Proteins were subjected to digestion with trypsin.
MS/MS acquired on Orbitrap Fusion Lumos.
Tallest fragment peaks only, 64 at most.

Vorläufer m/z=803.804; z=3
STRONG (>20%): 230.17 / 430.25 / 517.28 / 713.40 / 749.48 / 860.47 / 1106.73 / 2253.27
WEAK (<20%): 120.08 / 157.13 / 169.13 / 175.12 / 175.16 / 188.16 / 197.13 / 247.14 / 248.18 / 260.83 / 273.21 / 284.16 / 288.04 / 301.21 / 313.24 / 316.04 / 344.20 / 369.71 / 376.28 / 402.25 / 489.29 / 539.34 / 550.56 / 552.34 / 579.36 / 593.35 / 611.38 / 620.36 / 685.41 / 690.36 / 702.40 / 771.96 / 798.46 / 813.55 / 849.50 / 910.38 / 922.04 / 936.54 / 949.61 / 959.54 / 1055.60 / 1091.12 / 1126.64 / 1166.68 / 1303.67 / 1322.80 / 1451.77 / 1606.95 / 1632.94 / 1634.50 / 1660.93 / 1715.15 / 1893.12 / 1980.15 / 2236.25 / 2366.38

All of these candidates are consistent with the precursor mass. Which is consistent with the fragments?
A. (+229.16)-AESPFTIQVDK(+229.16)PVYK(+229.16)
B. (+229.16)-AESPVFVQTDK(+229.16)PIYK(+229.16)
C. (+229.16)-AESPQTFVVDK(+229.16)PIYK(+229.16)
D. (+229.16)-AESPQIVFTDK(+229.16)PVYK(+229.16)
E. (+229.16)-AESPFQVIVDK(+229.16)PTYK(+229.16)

Candidate B, (+229.16)-AESPVFVQTDK(+229.16)PIYK(+229.16).

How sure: almost certain, 99%
Fragment annotation:
mz,ion
120.08,immonium F
169.13,int. PV-28
197.13,int. PV
230.17,cleaved tag
247.14,int. VF
273.21,a(1)
284.16,int. SPV
301.21,b(1)
344.20,int. PVF
376.28,y(1)
402.25,a(2)
430.25,b(2)
489.29,a(3)
517.28,b(3)
539.34,y(2)
611.38,y(6)^2
685.41,a(5)
702.40,int. QTDK(+229.16)
713.40,b(5)
749.48,y(4)
860.47,b(6)
959.54,b(7)
1106.73,y(5)
1303.67,b(10)
1322.80,y(7)
1632.94,a(11)
1660.93,b(11)
1893.12,y(12)
1980.15,y(13)